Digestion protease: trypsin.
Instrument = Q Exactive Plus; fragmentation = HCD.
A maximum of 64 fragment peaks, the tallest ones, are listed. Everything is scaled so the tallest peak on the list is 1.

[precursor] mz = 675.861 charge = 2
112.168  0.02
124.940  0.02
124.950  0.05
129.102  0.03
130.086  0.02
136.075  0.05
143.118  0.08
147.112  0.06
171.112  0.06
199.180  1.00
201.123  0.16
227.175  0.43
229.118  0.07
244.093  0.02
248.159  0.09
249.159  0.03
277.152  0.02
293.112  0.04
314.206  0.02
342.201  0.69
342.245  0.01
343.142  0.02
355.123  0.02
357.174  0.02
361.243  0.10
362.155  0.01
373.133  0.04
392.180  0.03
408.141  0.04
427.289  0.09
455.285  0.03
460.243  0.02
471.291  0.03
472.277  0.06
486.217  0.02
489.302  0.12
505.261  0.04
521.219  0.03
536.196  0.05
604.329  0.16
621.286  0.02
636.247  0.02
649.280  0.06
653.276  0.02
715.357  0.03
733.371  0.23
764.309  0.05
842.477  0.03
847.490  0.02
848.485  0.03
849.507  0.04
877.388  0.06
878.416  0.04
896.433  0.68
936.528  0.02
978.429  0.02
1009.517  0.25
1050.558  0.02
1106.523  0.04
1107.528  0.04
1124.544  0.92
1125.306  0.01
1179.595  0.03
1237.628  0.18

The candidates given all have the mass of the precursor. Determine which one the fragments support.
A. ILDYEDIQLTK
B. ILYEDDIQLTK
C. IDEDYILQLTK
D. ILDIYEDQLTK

D.

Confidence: 99%
What each peak is: a2 (199.180), y9 (1124.544), b3 (342.201), y7 (896.433), b2 (227.175), y8 (1009.517), y6 (733.371), y10 (1237.628), internal-LD-CO (201.123), y5 (604.329), y4 (489.302), y3 (361.243), y2 (248.159), a4 (427.289), internal-LD (229.118), y1 (147.112), y4-NH3 (472.277), internal-YEDQ (536.196), Y immonium (136.075), internal-YED (408.141), y7-H2O (878.416), y9-H2O isotope (1107.528), internal-YE (293.112), y8++ (505.261), internal-EDQ (373.133), y9-H2O (1106.523), internal-DIY (392.180), internal-DIYE (521.219), b4 (455.285), y1-H2O (129.102), y4-H2O (471.291), y6-H2O (715.357), internal-IY-CO (249.159), internal-DQ (244.093), y1-NH3 (130.086), internal-IY (277.152), internal-DQL (357.174), a3 (314.206), internal-EDQ-H2O (355.123), internal-EDQL (486.217)